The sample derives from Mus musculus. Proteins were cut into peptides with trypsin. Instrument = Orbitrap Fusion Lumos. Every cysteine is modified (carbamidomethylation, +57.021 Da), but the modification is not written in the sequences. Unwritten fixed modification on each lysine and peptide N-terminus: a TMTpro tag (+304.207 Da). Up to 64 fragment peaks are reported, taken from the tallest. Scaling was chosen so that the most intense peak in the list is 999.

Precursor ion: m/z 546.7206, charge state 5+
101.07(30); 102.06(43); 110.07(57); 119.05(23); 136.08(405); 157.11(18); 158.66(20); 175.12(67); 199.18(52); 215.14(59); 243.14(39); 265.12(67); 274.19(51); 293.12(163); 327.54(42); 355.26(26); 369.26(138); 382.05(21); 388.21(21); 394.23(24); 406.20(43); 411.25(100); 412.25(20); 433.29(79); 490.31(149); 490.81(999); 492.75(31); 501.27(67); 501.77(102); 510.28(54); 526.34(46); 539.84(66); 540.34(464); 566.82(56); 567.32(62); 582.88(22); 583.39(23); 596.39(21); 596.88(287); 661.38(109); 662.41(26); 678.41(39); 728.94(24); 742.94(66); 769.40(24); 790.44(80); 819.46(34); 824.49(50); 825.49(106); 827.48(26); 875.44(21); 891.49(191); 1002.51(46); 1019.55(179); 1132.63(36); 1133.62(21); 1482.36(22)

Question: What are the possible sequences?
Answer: KQDVIYELIQTELHHVR
ID confidence: near certain
Close rivals: -

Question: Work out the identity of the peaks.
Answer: b3++ = 490.81 | b4++ = 540.34 | imm(Y) = 136.08 | b5++ = 596.88 | y7 = 891.49 | y8 = 1019.55 | YE internal = 293.12 | b1++ = 369.26 | y5 = 661.38 | y8-NH3++ = 501.77 | y3 = 411.25 | y6 = 790.44 | b2++ = 433.29 | YE-CO internal = 265.12 | y1 = 175.12 | y8-H2O++ = 501.27 | b7++ = 742.94 | y9++ 13C = 567.32 | EL-CO internal = 215.14 | imm(H) = 110.07 | y9++ = 566.82 | y8++ = 510.28 | y2 = 274.19 | y8-NH3 = 1002.51 | IYE internal = 406.20 | imm(E) = 102.06 | b6++ = 678.41 | EL internal = 243.14 | y9 = 1132.63 | b15+++ = 819.46 | imm(Q) = 101.07 | y3-NH3 = 394.23 | LHH internal = 388.21 | y1-H2O = 157.11

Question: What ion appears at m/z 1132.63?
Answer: It is y9 at m/z 1132.63: the last 9 residues (IQTELHHVR), charge 1+.

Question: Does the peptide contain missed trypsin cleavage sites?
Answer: The sequence shows 1: after K1.

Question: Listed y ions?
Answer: y1, y2, y3, y5, y6, y7, y8 and y9.

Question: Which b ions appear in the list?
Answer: b1, b2, b3, b4, b5, b6, b7 and b15.